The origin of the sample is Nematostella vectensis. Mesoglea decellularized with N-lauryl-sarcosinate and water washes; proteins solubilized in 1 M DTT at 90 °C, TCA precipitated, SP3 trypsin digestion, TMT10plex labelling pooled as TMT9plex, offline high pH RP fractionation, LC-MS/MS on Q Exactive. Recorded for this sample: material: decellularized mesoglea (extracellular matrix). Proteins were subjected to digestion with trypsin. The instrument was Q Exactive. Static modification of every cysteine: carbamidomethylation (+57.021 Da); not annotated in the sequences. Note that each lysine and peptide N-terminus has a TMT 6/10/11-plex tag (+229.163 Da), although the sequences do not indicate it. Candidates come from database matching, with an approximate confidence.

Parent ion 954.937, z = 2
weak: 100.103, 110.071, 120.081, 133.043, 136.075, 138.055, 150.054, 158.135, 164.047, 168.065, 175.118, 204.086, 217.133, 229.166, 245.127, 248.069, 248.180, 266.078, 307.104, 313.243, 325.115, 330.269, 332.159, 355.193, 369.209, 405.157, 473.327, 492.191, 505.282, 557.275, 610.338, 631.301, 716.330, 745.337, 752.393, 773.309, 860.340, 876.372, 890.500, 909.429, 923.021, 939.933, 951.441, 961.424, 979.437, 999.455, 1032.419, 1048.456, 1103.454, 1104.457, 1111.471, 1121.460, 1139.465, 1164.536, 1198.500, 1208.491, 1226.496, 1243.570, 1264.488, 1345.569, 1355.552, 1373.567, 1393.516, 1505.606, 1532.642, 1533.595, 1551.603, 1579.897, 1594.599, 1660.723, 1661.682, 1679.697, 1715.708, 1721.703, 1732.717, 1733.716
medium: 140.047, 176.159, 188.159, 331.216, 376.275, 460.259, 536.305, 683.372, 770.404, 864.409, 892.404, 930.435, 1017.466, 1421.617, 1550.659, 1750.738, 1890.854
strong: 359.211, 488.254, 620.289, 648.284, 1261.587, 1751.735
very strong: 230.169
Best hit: EECPFSCSFCK
Probability: 99%
Alternatives: none in contention
Modified residues: only the fixed ones; Formula: C76[13C]8H127N17[15N]2O25S3; Theoretical neutral mass: 1907.8622 Da; Cleavages seen: 10 of 10; Protein: ShKT domain-containing protein (NEMVEDRAFT_v1g240969, A7RVH8); Residues: 124-134; Stretches of unproven order: none
Marked peaks: 376.275: y1+, 536.305: y2+, 683.372: y3+, 770.404: y4+, 930.435: y5+, 1017.466: y6+, 1164.536: y7+, 1261.587: y8+, 631.301: y8++, 1421.617: y9+, 1550.659: y10+, 359.211: b1+, 488.254: b2+, 648.284: b3+, 745.337: b4+, 892.404: b5+, 979.437: b6+, 1139.465: b7+, 1226.496: b8+, 1373.567: b9+, 1533.595: b10+, 752.393: y4-H2O+, 999.455: y6-H2O+, 1243.570: y8-H2O+, 1532.642: y10-H2O+, 961.424: b6-H2O+, 1121.460: b7-H2O+, 1208.491: b8-H2O+, 1355.552: b9-H2O+, 331.216: a1+, 460.259: a2+, 620.289: a3+, 864.409: a5+, 951.441: a6+, 1111.471: a7+, 1198.500: a8+, 1345.569: a9+, 1505.606: a10+, 217.133: int(PF-CO), 245.127: int(PF), 248.069: int(SC), 332.159: int(PFS), 405.157: int(CPF), 492.191: int(CPFS), 120.081: imm(F), 133.043: imm(C(cam)), 230.169: whole tag